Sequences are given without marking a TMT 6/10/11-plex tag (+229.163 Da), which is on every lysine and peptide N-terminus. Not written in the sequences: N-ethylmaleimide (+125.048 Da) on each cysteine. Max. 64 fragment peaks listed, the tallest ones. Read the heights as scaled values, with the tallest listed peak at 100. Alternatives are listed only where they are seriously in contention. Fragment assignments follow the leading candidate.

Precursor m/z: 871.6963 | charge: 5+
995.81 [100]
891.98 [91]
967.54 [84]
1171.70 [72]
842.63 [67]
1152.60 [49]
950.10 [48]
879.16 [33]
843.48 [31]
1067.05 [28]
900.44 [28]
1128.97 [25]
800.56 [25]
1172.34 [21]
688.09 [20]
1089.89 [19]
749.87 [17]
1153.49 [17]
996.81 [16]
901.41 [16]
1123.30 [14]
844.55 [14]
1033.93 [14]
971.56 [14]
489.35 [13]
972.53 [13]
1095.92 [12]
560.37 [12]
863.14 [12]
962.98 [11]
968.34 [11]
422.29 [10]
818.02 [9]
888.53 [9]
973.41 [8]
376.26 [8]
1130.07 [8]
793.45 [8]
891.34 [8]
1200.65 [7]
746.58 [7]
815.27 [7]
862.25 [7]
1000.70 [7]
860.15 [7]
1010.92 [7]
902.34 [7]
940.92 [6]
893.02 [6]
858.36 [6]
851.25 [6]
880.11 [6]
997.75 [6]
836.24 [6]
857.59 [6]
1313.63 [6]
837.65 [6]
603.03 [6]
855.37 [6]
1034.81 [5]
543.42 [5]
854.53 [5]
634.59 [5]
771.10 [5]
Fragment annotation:
m/z 376.26: y1 +K
m/z 489.35: y2 +L
m/z 560.37: y3 +A
m/z 746.58: y5 +DA
m/z 422.29: y6^2+ +P
m/z 900.44: y7 +G
m/z 971.56: y8 +A
m/z 688.09: b8^2+
m/z 891.98: b19^3+
m/z 1033.93: b23^3+
m/z 1095.92: b25^3+ +VS
m/z 1128.97: b26^3+ +V
m/z 1152.60: b27^3+ +A
m/z 1171.70: b28^3+ +G
m/z 543.42: y3-NH3
m/z 901.41: y7 isotope
Assignment: KQGFDLNIPGGEIDTSLKAPDVDVSVAGPDAALK
Conf.: very likely, 90%
Modifications: only the fixed ones
Molecular formula: C183[13C]16H325N43[15N]4O60
Backbone bonds with an ion: 11 of 33
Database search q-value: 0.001
Protein match: AHNAK nucleoprotein (Ahnak, E9Q616)
Position in protein: 4819-4852
Species: Mus musculus
Residues the ladder does not order: K1-I8, P9-A19, P20-D23, V24-S25, D30-A31

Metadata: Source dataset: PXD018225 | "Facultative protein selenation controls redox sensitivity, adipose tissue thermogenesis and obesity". Biological source: Mus musculus. Protein cleavage by trypsin. MS instrument: LTQ Orbitrap Velos | fragmentation: CID. Fragment masses are of low resolution, good to about 0.5 m/z.